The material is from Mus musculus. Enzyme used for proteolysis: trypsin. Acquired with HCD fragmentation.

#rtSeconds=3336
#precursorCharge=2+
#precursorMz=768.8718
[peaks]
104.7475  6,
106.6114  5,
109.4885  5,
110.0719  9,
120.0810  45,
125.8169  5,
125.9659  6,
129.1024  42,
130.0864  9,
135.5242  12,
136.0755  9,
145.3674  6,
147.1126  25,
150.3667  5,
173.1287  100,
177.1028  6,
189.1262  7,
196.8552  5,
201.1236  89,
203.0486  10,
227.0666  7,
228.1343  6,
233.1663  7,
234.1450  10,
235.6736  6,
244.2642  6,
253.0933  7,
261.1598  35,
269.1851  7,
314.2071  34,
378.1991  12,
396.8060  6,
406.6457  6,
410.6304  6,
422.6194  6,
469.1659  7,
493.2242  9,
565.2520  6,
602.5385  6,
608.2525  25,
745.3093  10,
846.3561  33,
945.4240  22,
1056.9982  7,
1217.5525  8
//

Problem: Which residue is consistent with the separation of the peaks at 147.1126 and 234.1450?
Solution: The gap equals 87.0324 and corresponds to serine (S), which has a residue mass of 87.0320.

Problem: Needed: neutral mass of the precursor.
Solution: 1535.729 Da. Working: subtract the proton mass 1.00728 from the m/z, then multiply by 2.

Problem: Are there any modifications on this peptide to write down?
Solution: No.

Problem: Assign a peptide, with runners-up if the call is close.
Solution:
1. SLLFMVTHDDGSSK, probability 99%

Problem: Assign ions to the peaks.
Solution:
m/z 110.0719: immonium H
m/z 120.0810: immonium F
m/z 129.1024: y1-H2O
m/z 130.0864: y1-NH3
m/z 147.1126: y1
m/z 173.1287: a2
m/z 201.1236: b2
m/z 233.1663: internal LF-CO
m/z 234.1450: y2
m/z 253.0933: internal HD
m/z 261.1598: internal LF
m/z 314.2071: b3
m/z 378.1991: y4
m/z 469.1659: internal THDD
m/z 493.2242: y5
m/z 608.2525: y6
m/z 745.3093: y7
m/z 846.3561: y8
m/z 945.4240: y9